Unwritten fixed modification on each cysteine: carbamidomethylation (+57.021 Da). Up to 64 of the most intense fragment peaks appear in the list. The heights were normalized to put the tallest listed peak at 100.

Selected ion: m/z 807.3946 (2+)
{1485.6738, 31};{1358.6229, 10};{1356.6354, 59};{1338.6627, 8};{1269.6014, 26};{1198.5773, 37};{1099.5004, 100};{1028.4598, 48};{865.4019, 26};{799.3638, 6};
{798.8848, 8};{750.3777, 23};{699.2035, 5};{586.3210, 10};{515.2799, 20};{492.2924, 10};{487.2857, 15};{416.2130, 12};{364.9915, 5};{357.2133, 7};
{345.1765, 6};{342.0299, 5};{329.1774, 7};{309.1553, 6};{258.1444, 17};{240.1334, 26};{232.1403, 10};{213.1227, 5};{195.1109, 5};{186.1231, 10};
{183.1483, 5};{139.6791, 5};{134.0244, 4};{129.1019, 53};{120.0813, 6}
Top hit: KESAVAYDEEFLGR
Confidence: 99%
Elemental formula: C71H108N18O25
Theoretical neutral mass: 1612.7733 Da
Error: +0.8 ppm
Bond coverage: 10 of 13
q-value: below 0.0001
Protein match: Bacteriocin-associated integral membrane protein (BATR1942_20270, A0ABM5M486)
Position in protein: 494-507
Neutral mass: 1612.775 Da
Residues the ladder does not order: F11-L12, G13-R14
Marked peaks: 120.0813 = immonium F, 232.1403 = y2, 240.1334 = b2-H2O, 258.1444 = b2, 345.1765 = b3, 416.2130 = b4, 487.2857 = a5, 492.2924 = y4, 515.2799 = b5, 586.3210 = b6, 750.3777 = y6, 798.8848 = parent-NH3^2, 865.4019 = y7, 1028.4598 = y8, 1099.5004 = y9, 1198.5773 = y10, 1269.6014 = y11, 1356.6354 = y12, 1485.6738 = y13

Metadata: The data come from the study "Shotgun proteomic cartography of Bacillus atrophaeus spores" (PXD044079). In terms of species, the sample is from Bacillus atrophaeus ATCC 9372. The sample: strain: ATCC 9372; material: spores; extract: SDS-PAGE single band, trypsin digest. Proteins were cut into peptides with trypsin. The spectra were recorded on Q Exactive HF.